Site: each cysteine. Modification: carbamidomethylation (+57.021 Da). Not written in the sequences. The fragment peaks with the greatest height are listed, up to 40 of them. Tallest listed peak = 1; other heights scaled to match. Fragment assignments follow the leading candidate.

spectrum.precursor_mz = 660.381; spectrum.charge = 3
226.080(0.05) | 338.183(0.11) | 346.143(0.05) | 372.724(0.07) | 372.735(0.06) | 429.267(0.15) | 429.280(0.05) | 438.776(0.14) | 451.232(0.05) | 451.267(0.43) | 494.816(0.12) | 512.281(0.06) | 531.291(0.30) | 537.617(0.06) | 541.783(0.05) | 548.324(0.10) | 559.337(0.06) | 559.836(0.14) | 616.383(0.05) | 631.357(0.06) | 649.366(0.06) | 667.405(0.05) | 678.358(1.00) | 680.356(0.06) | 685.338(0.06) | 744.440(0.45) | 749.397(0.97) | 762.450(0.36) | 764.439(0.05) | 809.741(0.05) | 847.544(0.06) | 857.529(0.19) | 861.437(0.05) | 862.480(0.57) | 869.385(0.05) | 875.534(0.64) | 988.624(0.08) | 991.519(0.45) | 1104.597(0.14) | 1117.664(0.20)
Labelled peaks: 494.816 [y8 2+]; 559.337 [y9 2+]; 762.450 [y6]; 862.480 [b8]; 875.534 [y7]; 988.624 [y8]; 991.519 [b9]; 1104.597 [b10]; 1117.664 [y9]
Possible identities: {"GVFTIDKTELIQVGRFR": 0.90}
Modifications: none; Chemical formula: C90H147N25O25; Matched intensity: 34%; Bonds covered: 4 of 16; Measured neutral mass: 1978.121 Da; Stretches of unproven order: G1-T8, Q12-R17

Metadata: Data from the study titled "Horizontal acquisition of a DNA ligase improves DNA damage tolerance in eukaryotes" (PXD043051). Derived from Adineta vaga. Conditions of this sample: material: whole animal soluble protein extract. Proteins were digested with trypsin. MS used: timsTOF Pro.